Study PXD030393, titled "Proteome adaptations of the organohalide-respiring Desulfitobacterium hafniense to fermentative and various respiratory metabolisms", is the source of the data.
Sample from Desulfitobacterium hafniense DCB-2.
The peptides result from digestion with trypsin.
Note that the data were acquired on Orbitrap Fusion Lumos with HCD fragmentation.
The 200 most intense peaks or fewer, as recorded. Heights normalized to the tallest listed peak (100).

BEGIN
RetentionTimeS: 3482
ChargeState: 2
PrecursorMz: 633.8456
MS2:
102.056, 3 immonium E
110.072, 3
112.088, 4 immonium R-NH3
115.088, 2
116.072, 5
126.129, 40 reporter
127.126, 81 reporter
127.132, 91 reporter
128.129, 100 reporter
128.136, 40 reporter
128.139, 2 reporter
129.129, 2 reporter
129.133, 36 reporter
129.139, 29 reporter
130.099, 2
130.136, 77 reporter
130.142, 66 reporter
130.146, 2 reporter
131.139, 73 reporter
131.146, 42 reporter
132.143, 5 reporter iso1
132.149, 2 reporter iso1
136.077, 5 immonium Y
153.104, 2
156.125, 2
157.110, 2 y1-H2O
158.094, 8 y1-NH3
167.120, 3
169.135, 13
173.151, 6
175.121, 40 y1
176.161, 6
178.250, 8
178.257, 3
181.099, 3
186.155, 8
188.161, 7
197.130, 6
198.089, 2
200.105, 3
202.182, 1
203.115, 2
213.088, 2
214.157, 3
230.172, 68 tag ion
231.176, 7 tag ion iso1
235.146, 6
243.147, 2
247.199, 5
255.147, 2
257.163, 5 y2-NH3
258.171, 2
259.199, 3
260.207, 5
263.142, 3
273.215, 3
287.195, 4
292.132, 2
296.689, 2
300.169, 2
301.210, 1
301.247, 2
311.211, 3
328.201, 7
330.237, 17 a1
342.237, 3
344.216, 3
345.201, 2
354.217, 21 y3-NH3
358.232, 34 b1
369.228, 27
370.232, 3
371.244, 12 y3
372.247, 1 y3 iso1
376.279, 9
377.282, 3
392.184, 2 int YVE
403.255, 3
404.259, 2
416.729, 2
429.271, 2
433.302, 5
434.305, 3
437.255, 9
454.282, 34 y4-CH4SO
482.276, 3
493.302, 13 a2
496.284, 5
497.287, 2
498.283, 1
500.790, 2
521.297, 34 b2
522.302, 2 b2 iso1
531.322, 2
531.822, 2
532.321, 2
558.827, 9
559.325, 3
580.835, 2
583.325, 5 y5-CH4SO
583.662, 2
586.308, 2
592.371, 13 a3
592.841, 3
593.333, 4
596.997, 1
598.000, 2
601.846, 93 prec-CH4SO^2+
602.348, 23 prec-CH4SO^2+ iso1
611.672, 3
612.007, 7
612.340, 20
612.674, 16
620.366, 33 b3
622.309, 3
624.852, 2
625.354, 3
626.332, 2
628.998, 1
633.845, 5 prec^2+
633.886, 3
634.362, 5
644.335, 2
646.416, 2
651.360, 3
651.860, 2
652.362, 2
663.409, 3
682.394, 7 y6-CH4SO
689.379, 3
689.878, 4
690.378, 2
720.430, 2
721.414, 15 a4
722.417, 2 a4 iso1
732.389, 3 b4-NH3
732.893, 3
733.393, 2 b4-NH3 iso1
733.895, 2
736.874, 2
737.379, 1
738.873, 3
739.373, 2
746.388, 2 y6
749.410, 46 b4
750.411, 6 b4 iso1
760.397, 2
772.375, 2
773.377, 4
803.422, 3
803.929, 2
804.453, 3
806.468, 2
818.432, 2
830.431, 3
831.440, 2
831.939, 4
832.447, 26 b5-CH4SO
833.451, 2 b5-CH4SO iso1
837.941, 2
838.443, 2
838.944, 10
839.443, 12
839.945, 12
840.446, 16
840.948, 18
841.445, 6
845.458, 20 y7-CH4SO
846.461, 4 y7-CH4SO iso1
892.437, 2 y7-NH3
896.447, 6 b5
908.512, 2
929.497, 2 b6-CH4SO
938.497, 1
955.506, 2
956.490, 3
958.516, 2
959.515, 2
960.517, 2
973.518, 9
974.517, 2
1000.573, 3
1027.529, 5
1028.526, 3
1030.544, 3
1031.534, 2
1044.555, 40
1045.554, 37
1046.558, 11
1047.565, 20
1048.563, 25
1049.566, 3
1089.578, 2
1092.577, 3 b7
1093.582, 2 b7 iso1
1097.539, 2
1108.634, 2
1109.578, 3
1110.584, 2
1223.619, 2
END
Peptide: [TMT6plex]-QYVEM[Oxidation]PVR - very high, 99%
PTMs: a TMT 6/10/11-plex tag on the N-terminus and oxidation on M5
Formula: C53[13C]4H92N13[15N]O16S
Cleavages seen: 6 of 7
From protein: Transcriptional regulator, HxlR family (Dhaf_0014, B8FXX8)
Protein positions: 83-90
Taxon: Desulfitobacterium hafniense
Order taken from the database: P6-V7